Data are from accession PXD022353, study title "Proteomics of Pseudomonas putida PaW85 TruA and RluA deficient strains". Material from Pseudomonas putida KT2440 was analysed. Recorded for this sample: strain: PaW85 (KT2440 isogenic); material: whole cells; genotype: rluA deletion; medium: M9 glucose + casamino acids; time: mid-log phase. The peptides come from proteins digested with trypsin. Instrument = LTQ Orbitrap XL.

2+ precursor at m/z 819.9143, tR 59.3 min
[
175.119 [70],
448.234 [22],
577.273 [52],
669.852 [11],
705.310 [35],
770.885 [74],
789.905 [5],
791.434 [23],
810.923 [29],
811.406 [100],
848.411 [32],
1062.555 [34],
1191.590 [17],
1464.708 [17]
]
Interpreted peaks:
mz,ion
175.119,y1
448.234,y4
577.273,y5
791.434,b7
810.923,precursor-H2O++
811.406,precursor-NH3++
848.411,y7
1062.555,b9
1191.590,b10
1464.708,b13
Best candidate: LITYGKDRDEAMAR
How sure: 90%
Modifications: none; Elemental formula: C69H115N21O23S; Intensity explained: 76%; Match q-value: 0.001; From protein: Biotin carboxylase (accC, Q88QD6); Location: 391-404; Species: Pseudomonas putida; Observed mass: 1637.814 Da; Order taken from the database: L1-D7, R8-D9, A11-A13